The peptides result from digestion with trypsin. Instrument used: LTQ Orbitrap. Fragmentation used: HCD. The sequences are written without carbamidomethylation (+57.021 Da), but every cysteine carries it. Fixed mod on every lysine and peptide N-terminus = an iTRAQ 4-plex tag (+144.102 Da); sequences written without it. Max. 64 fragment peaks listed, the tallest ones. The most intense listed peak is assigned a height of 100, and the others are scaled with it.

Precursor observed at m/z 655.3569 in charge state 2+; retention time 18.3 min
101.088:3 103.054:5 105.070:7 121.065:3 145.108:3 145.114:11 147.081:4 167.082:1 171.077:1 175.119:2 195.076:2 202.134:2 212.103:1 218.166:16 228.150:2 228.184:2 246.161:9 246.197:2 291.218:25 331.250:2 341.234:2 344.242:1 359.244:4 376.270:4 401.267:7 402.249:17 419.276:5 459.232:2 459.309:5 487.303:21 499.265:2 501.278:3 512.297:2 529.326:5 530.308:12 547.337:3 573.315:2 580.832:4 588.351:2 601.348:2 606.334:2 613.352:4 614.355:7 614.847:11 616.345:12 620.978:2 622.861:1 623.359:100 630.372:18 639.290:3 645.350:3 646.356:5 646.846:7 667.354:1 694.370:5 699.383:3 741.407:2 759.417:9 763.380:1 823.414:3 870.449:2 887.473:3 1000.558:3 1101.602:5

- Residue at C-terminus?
  Lysine, K.

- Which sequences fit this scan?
  1. TIQEM[Oxidation]QQK (confidence 0.99)

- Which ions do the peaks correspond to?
  218.166: a1, 246.161: b1, 291.218: y1, 331.250: a2, 341.234: b2-H2O, 359.244: b2, 401.267: y2-H2O, 402.249: y2-NH3, 419.276: y2, 459.309: a3, 487.303: b3, 529.326: y3-H2O, 530.308: y3-NH3, 547.337: y3, 588.351: a4, 616.345: b4, 623.359: precursor-CH4SO++, 630.372: y4-CH4SO, 646.356: precursor-H2O++, 646.846: precursor-NH3++, 694.370: y4, 699.383: b5-CH4SO, 759.417: y5-CH4SO, 763.380: b5, 823.414: y5, 887.473: y6-CH4SO, 1000.558: y7-CH4SO